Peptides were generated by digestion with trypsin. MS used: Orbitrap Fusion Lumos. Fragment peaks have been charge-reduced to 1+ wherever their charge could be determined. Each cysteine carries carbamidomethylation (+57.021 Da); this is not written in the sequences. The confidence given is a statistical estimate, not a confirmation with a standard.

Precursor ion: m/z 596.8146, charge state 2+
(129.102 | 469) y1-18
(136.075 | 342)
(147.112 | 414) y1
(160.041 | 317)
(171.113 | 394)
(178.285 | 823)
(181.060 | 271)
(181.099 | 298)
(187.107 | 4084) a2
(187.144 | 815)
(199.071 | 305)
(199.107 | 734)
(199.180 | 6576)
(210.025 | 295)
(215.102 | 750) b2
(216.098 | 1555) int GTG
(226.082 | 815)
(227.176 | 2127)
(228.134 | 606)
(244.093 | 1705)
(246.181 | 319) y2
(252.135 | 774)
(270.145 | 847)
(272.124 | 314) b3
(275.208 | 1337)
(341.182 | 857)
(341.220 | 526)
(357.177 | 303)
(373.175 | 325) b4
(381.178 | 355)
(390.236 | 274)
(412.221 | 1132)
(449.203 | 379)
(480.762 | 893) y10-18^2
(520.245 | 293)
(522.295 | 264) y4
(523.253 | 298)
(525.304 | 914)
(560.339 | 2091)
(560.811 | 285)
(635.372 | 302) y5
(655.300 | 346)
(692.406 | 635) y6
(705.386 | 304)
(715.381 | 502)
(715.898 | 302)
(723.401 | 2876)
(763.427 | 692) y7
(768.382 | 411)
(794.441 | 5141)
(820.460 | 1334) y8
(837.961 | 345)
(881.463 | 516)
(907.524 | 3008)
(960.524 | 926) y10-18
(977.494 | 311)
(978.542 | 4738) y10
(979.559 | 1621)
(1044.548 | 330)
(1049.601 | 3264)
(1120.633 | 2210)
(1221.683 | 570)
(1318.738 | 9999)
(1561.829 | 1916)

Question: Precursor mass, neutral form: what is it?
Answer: The expression (m/z − 1.00728) × 2 evaluates to 1191.615 Da.

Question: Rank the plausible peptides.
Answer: DVGTGAGLFEVK (99%)

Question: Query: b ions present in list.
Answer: b2, b3 and b4.

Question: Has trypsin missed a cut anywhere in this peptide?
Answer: It has none.

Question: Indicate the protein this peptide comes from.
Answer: T-complex protein 1 subunit gamma (CCT3, P48605), residues 344 to 355.

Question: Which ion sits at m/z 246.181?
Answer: The peak at m/z 246.181 is y2: the last 2 residues (VK), charge 1+.